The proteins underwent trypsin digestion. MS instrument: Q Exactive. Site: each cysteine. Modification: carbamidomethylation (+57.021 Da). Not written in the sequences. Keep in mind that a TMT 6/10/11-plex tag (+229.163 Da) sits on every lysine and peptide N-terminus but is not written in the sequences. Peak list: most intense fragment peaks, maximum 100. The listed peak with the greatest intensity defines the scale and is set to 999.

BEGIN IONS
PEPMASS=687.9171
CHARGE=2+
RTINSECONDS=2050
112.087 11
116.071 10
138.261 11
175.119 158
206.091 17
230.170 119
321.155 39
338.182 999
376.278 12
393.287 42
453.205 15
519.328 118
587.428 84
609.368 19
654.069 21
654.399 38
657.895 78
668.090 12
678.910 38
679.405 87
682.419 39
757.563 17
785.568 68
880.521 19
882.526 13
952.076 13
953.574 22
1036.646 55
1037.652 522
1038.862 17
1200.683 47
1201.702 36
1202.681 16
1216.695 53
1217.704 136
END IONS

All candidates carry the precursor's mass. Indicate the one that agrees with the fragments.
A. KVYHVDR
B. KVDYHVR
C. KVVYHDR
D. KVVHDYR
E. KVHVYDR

D, KVVHDYR.

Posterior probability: 0.90
Fragment annotation: 112.09 Imm-R-NH3, 175.12 y1+, 230.17 intact tag, 321.16 y2-NH3+, 338.18 y2+, 453.21 y3+, 519.33 b5++, 587.43 b1+, 678.91 precursor-H2O++, 679.41 precursor-NH3++, 757.56 a3+, 785.57 b3+, 1037.65 b5+